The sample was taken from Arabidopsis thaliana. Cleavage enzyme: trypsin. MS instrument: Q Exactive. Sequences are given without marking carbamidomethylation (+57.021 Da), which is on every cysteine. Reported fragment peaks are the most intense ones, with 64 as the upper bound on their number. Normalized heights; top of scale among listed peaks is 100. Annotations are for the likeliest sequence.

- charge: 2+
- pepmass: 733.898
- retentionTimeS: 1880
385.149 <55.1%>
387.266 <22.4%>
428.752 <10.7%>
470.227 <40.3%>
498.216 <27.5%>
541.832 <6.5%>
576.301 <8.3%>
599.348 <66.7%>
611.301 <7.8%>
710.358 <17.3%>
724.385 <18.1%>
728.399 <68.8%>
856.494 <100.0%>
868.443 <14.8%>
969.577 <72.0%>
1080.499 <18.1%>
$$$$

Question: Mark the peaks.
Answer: 387.266 y3 +VIR | 599.348 y5 +PD | 728.399 y6 +E | 856.494 y7 +K | 428.752 y7++ | 969.577 y8 +L | 541.832 y9++ +I | 498.216 b5 | 611.301 b6 +L | 868.443 b8 +KE | 470.227 a5

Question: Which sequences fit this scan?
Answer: (pyro)-QSADILKEPDVIR
Probability: 99%

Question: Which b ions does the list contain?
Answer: b5, b6 and b8.

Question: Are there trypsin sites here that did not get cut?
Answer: The enzyme failed to cut after K7, giving a count of 1.